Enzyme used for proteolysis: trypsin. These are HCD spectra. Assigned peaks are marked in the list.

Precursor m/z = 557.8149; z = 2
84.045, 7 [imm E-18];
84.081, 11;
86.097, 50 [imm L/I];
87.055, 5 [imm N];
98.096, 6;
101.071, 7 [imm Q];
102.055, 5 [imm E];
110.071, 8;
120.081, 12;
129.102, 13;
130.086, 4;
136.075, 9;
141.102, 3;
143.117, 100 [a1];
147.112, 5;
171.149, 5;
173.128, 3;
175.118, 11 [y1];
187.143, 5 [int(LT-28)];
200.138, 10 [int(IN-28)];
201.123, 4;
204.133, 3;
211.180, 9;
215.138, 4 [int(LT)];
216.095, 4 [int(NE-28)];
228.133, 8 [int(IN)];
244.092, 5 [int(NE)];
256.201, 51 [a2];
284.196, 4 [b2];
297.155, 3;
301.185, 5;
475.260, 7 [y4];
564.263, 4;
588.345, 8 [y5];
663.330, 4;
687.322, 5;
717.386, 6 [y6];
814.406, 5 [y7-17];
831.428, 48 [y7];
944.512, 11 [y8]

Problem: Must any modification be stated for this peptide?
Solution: Yes, it carries carbamidomethylation on the N-terminus.

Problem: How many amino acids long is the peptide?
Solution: Peptide length = 9 residues.

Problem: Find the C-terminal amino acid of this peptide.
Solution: R, arginine.

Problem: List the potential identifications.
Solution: (+57.02)-LINELTAQR
Confidence in the match: 85%
Lower-ranked matches: another sequence or form, probability 15%